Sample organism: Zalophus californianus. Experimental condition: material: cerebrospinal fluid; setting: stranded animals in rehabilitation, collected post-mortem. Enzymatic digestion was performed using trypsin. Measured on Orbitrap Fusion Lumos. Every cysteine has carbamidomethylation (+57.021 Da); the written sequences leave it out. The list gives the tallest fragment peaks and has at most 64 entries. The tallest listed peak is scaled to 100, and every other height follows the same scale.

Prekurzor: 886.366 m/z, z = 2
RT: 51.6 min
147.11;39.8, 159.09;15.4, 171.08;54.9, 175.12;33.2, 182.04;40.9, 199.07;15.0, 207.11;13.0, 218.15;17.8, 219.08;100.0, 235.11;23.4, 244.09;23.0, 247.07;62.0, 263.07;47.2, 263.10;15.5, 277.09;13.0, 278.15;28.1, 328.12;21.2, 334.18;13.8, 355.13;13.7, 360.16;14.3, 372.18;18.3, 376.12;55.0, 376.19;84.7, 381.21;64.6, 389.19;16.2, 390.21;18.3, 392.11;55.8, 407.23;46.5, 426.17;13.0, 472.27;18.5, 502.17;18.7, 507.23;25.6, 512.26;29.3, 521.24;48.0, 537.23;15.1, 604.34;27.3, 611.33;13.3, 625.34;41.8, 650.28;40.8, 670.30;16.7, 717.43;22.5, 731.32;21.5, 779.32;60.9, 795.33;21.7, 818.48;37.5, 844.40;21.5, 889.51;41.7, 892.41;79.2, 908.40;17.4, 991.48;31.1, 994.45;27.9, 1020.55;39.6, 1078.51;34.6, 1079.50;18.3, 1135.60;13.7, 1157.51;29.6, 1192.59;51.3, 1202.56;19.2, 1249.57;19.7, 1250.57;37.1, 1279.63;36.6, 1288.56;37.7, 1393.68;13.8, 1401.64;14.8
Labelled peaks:
mz,ion
147.11,y1 +K
278.15,y2 +M
521.24,y4 +NE
650.28,y5 +E
779.32,y6 +E
892.41,y7 +I
991.48,y8 +V
1078.51,y9 +S
1249.57,y11 +GN
247.07,b2 +DM
376.12,b3 +E
389.19,y3-H2O
219.08,a2
Best candidate: DMEM[Oxidation]GNSVIEENEMK
Estimated confidence: leaning, 65%
Lower-ranked matches: DM[Oxidation]EMGNSVIEENEMK (doubtful, 35%)